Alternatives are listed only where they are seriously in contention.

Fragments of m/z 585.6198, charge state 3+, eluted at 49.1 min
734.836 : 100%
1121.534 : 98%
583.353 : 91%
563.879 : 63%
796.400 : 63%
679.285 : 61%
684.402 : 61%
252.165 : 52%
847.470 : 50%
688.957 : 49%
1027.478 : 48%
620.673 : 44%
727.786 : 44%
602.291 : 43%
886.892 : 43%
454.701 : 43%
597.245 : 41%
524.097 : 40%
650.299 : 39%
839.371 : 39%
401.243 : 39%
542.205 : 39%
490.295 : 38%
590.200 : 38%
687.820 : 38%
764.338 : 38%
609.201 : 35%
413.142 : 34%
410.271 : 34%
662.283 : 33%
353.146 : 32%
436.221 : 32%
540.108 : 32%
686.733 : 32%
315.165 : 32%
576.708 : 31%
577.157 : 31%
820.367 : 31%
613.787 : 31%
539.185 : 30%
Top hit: YGGSVAVNC(+57.02)YTSVLHK
Confidence in the match: fairly confident
Could also be: none
Calculated monoisotopic mass: 1753.8458 Da; Mass error: -4.7 ppm; Bonds covered: 5 of 15; Protein: Vascular cell adhesion protein 1-like (LOC109070543, A0A9Q9W353); Protein positions: 521-536; Residues the ladder does not order: G2-V7, N8-C9, S12-K16
Fragment ions: y9 (1121.534), y5 (583.353), y15 2+ (796.400), y6 (684.402), y7 (847.470), y10-NH3 2+ (602.291), GSVA internal (315.165)

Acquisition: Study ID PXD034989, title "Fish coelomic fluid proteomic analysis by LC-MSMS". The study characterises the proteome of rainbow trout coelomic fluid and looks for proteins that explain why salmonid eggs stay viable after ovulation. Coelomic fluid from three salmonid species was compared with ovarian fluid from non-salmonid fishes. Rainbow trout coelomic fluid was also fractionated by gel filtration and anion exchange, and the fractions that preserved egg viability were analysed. Peptides were produced with trypsin as the protease. Instrument used: timsTOF Pro.